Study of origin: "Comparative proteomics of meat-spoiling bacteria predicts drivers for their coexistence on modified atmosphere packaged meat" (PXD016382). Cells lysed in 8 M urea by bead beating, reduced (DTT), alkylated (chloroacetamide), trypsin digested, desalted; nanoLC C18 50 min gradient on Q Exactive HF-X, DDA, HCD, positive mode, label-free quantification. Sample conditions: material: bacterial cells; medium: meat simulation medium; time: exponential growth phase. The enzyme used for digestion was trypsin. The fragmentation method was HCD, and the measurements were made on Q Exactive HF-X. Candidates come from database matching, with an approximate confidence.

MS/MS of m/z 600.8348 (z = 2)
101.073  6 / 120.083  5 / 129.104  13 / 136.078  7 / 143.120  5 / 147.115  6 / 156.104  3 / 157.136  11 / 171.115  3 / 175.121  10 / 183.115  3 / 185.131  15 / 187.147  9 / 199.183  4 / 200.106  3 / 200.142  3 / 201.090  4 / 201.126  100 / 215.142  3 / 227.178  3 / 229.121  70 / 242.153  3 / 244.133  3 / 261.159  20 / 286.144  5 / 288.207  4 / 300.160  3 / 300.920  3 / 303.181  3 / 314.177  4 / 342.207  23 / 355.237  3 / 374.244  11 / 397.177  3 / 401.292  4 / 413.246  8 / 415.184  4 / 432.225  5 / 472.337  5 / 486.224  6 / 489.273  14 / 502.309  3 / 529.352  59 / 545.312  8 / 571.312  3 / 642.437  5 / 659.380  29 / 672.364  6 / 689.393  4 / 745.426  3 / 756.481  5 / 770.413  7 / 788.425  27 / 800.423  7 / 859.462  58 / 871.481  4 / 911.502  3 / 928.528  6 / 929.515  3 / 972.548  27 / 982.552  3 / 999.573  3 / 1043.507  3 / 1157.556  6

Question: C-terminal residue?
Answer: K, that is, lysine.

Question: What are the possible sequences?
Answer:
1) DIIAEGIDINK - 0.99

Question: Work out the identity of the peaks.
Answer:
y1-18	129.10
internal GI-28	143.12
y1	147.12
internal IA-28	157.14
internal GI	171.12
internal IA	185.13
internal II-28	199.18
internal AE	201.09
a2	201.13
internal II	227.18
b2	229.12
y2-17	244.13
y2	261.16
internal GID	286.14
internal EGI	300.16
internal IAE	314.18
b3	342.21
y3	374.24
b4	413.25
y4	489.27
y6	659.38
y7-18	770.41
y7	788.43
y8	859.46
y9	972.55
Apparently also in the isolation window: KTLEEAQAGDNIGALLR (3+), giving y1 175.12, y2 288.21, y3 401.29, y5 529.35, y6 642.44, b6 672.36, y7 756.48, b7 800.42, y9 928.53, y10 999.57, b10 1043.51, b11 1157.56